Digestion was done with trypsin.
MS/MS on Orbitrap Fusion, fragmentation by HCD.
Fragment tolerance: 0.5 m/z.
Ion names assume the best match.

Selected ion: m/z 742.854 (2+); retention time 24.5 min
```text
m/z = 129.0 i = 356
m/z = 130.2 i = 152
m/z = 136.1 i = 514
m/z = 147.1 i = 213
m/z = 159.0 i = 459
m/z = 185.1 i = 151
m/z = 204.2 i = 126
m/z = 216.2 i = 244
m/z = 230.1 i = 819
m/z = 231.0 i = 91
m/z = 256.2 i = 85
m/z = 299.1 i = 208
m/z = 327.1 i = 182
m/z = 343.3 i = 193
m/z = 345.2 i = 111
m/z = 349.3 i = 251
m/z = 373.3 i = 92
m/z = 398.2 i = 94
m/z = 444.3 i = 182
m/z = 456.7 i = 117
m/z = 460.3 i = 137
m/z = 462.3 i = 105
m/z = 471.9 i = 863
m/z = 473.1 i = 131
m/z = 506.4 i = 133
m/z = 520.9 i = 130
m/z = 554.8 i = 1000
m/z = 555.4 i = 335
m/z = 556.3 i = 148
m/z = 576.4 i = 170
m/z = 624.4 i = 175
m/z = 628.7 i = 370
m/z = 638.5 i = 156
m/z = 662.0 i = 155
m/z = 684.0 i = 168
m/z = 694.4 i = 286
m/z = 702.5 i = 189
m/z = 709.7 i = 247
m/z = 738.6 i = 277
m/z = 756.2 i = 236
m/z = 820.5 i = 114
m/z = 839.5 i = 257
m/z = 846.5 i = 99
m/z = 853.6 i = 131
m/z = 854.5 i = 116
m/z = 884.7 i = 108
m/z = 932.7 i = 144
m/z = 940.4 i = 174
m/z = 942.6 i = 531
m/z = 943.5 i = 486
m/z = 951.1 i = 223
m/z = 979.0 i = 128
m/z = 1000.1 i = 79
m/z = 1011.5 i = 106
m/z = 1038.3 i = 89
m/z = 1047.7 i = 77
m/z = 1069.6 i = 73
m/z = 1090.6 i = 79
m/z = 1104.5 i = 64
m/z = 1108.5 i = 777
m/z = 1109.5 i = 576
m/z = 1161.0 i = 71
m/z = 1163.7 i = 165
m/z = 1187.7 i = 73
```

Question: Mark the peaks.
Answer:
147.1 → y1+ +K
343.3 → y3+ +PV
444.3 → y4+ +T
702.5 → y6+ +EE
839.5 → y7+ +H
1011.5 → y9+ +GD
506.4 → y9++
1108.5 → y10+ +P
554.8 → y10++
628.7 → y11++ +F
159.0 → b2+ +SA
230.1 → b3+ +A
129.0 → y1-H2O+
1090.6 → y10-H2O+
349.3 → a4+
1109.5 → y10+ iso1

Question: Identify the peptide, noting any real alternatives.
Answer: SAAFPGDHEETPVK
Probability correct: 0.99

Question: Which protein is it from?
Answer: Isoform 3 of Phosphatase and actin regulator 1 (Phactr1, Q2M3X8-3), residues 246 to 259.